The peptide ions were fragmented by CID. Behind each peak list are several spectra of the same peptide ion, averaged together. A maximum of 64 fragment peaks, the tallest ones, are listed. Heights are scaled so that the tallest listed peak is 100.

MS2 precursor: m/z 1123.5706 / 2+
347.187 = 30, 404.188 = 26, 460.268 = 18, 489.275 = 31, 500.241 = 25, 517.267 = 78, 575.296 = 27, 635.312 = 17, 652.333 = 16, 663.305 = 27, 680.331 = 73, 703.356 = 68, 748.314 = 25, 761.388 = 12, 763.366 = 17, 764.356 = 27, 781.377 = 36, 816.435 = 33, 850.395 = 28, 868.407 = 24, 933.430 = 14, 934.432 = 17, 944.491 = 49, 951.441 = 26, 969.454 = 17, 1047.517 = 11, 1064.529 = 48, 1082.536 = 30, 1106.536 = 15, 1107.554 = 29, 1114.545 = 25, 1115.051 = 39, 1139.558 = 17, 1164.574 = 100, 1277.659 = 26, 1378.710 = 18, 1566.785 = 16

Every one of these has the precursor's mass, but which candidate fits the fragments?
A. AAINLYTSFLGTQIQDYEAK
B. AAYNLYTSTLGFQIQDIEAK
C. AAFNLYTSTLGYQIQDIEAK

Answer: C
Matched fragment ions of the b and y series: 1 for A, 6 for B and 19 for C.

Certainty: 99%
Fragment ions: 1164.57: y10+ | 517.27: b5+ | 680.33: b6+ | 703.36: y6+ | 944.49: y8+ | 1064.53: b10-H2O+ | 1115.05: precursor-NH3++ | 781.38: b7+ | 816.44: y7+ | 489.28: a5+ | 347.19: y3+ | 1082.54: b10+ | 1107.55: y9+ | 850.40: b8-H2O+ | 764.36: b7-NH3+ | 575.30: y5+ | 663.31: b6-NH3+ | 1277.66: y11+ | 404.19: b4+ | 951.44: b9-H2O+ | 1114.55: precursor-H2O++ | 500.24: b5-NH3+ | 868.41: b8+ | 460.27: y4+ | 1378.71: y12+ | 969.45: b9+ | 763.37: b7-H2O+ | 1139.56: b11+ | 652.33: a6+ | 1566.79: y14+